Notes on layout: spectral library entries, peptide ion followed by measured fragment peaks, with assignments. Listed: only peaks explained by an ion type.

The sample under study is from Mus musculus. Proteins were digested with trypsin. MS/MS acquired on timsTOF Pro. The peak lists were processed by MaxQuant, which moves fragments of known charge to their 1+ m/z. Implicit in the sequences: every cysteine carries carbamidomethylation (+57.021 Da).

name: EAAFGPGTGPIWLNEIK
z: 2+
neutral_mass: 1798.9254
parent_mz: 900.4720
msms:
  503.282: 24  # y4
  616.363: 45  # y5
  731.329: 18  # b8
  785.421: 8  # y6-NH3
  802.450: 41  # y6
  915.537: 13  # y7
  1012.594: 40  # y8
  1170.665: 9  # y10
  1324.729: 100  # y12
  1381.751: 69  # y13
  1653.816: 23  # b16
Confidence: secure

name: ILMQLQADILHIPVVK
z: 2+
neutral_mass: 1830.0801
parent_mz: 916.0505
msms:
  227.175: 19  # b2
  313.186: 13  # internal LQA
  345.248: 24  # y3
  373.188: 46  # internal LMQ
  442.299: 100  # y4
  486.271: 78  # b4
  555.387: 47  # y5
  599.359: 21  # b5
  798.464: 18  # b7
  859.495: 11  # y15++
  1033.645: 17  # y9
  1104.680: 48  # y10
  1215.722: 16  # y11-NH3
  1232.736: 26  # y11
  1345.832: 11  # y12
  1455.864: 25  # y13-H2O
Confidence: secure

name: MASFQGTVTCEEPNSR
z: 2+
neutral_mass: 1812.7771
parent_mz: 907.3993
msms:
  473.250: 26  # y4
  565.243: 34  # b5
  602.289: 30  # y5
  705.304: 77  # b7-H2O
  714.316: 28  # y6-NH3
  723.317: 18  # b7
  731.337: 34  # y6
  804.375: 24  # b8-H2O
  874.343: 25  # y7-NH3
  891.367: 96  # y7
  898.397: 42  # precursor-H2O++
  992.408: 55  # y8
  993.417: 55  # y8 isotope
  1249.551: 100  # y11
  1377.606: 32  # y12
Confidence: secure